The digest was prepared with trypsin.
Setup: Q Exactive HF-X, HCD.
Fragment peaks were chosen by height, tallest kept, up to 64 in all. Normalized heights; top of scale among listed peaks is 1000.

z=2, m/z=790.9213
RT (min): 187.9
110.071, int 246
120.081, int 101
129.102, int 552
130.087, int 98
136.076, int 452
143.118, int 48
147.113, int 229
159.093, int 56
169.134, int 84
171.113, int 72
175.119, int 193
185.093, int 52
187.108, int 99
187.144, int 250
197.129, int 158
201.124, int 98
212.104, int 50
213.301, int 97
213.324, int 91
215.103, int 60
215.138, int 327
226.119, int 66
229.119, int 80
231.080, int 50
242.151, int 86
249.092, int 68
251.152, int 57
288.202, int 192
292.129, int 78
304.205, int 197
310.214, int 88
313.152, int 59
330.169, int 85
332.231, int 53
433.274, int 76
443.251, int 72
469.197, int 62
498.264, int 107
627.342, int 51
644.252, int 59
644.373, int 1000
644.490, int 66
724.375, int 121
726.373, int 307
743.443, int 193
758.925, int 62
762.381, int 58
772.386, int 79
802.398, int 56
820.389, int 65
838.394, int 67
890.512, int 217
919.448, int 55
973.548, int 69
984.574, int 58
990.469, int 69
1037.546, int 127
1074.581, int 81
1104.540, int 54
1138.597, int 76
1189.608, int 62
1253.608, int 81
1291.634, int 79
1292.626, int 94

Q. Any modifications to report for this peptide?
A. Reportable modification: yes; oxidation on M6.

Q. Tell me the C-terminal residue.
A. Lysine [K].

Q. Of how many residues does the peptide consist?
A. Length: 14 residues.

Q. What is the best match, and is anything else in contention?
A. LTLDTM[Oxidation]FVPNTGKK 0.99

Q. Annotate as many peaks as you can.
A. 120.081 is immonium F, 129.102 is y1-H2O, 130.087 is y1-NH3, 147.113 is y1, 187.144 is a2, 197.129 is b2-H2O, 201.124 is int. LD-CO, 212.104 is int. PN, 215.138 is b2, 229.119 is int. LD, 231.080 is int. TM[Oxidation]-H2O, 249.092 is int. TM[Oxidation], 310.214 is b3-H2O, 313.152 is int. PNT, 330.169 is int. TLD, 332.231 is y3, 433.274 is y4, 443.251 is b4, 498.264 is int. PNTGK, 627.342 is y6-NH3, 644.373 is y6, 743.443 is y7, 758.925 is p-CH4SO²⁺, 820.389 is b7-H2O, 838.394 is b7, 890.512 is y8, 919.448 is b8-H2O, 973.548 is y9-CH4SO, 1037.546 is y9, 1138.597 is y10, 1253.608 is y11

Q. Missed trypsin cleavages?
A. missed=1; after K13.

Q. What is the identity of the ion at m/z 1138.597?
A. It is y10 at m/z 1138.597: the last 10 residues (TMFVPNTGKK), charge 1+.

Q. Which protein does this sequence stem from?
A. Non-selective voltage-gated ion channel VDAC3 (VDAC3, A0A8J8XBM0, Callithrix jacchus), residues 98 to 111.

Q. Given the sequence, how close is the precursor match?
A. Expected m/z 790.9213; deviation 0.0 ppm.